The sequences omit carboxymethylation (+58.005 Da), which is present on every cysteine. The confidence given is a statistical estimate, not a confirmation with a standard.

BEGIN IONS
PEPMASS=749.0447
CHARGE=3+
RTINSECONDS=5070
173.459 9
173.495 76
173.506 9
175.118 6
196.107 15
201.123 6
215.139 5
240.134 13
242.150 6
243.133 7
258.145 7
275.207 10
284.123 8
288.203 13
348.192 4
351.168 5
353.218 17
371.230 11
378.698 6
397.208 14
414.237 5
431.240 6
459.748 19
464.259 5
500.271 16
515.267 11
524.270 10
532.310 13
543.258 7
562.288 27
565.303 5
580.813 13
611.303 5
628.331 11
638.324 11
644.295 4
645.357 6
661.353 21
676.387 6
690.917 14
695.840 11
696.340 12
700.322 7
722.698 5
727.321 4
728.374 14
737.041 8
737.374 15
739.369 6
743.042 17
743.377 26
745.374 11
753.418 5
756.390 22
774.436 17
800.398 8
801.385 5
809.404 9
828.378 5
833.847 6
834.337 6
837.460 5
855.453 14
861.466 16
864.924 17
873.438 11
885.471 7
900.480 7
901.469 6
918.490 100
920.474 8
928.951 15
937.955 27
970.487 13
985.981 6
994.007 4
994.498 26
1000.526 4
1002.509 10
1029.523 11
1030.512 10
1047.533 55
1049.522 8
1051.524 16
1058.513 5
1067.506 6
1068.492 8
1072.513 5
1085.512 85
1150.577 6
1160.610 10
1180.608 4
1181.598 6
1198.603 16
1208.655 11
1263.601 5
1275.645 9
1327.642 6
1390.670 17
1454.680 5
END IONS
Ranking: {"[+27.9949]-TKLEQQVDDLEGSLEQEKK": "80%", "T[+27.9949]KLEQQVDDLEGSLEQEKK": "10%"}
Ions assigned (best match):
internal SL: 201.123
internal LE-CO: 215.139
b2-H2O: 240.134
internal LE: 243.133
b2: 258.145
y2: 275.207
b3-H2O: 353.218
b3: 371.230
b6++: 378.698
y7++: 431.240
y8++: 459.748
b4: 500.271
y9-H2O++: 515.267
y9++: 524.270
y4: 532.310
b9++: 543.258
y10++: 580.813
b5-NH3: 611.303
b5: 628.331
y11++: 638.324
y5: 661.353
y12++: 695.840
y12++ iso1: 696.340
b6-NH3: 739.369
precursor-H2O+++: 743.042
precursor-NH3+++: 743.377
y13++: 745.374
b6: 756.390
y6: 774.436
y14-H2O++: 800.398
y14++: 809.404
b7: 855.453
y7: 861.466
y15-NH3++: 864.924
y15++: 873.438
y8-H2O: 900.480
y8-NH3: 901.469
y8: 918.490
y16-H2O++: 928.951
y16++: 937.955
b8: 970.487
y17++: 994.498
y9-H2O: 1029.523
y9-NH3: 1030.512
y9: 1047.533
b9-H2O: 1067.506
b9-NH3: 1068.492
b9: 1085.512
y10: 1160.610
b10: 1198.603
y11: 1275.645
b11: 1327.642
y12: 1390.670
b13-NH3: 1454.680

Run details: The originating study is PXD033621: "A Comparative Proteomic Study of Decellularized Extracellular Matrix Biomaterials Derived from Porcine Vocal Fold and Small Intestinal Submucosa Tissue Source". Sample organism: Sus scrofa. Recorded for this sample: material: vocal fold; treatment: decellularized. Cleavage enzyme: trypsin. Spectra were acquired on Orbitrap Fusion.